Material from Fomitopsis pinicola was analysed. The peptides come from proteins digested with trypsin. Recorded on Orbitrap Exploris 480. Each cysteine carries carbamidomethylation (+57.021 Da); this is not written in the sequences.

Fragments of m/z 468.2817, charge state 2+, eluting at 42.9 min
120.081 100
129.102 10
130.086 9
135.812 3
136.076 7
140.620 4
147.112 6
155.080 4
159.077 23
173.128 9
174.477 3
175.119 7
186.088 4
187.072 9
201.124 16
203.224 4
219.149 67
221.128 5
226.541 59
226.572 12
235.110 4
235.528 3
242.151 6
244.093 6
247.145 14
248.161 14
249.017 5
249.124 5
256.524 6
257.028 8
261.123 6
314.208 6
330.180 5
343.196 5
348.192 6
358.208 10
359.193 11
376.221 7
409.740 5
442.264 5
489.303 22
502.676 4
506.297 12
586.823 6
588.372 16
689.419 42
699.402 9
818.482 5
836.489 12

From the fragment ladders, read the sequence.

The uncharged mass of the precursor at m/z 468.2817 (2+) is 934.549 Da.

Here is the y series, read from the C-terminus and starting from water plus a proton (19.018):
y1 147.112: +128.094 = K
y2 248.161: +101.049 = T
y3 376.221: +128.060 = Q
y4 489.303: +113.082 = L/I
y5 588.372: +99.069 = V
y6 689.419: +101.047 = T
y7 836.489: +147.070 = F
Delta (MH+ - last y): 99.07 = V

b series read N-terminus first; origin at a proton (1.007):
b2 247.145: +246.138 = a gap that could be F + V
b3 348.192: +101.047 = T

VFTVLQTK is the matched peptide, and its calculated mass is 934.549 Da. Caveat: nothing in these steps tells L from I.

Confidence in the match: 99%
Marked peaks:
147.11: y1 +K
248.16: y2 +T
376.22: y3 +Q
489.30: y4 +L
588.37: y5 +V
689.42: y6 +T
836.49: y7 +F
247.15: b2 +VF
348.19: b3 +T
129.10: y1-H2O
130.09: y1-NH3
358.21: y3-H2O
359.19: y3-NH3
818.48: y7-H2O
409.74: y7-H2O²⁺
330.18: b3-H2O
219.15: a2
173.13: int TV-CO
201.12: int TV
221.13: int FT-CO
242.15: int LQ
249.12: int FT
314.21: int TVL
343.20: int LQT
442.26: int TVLQ
120.08: imm. F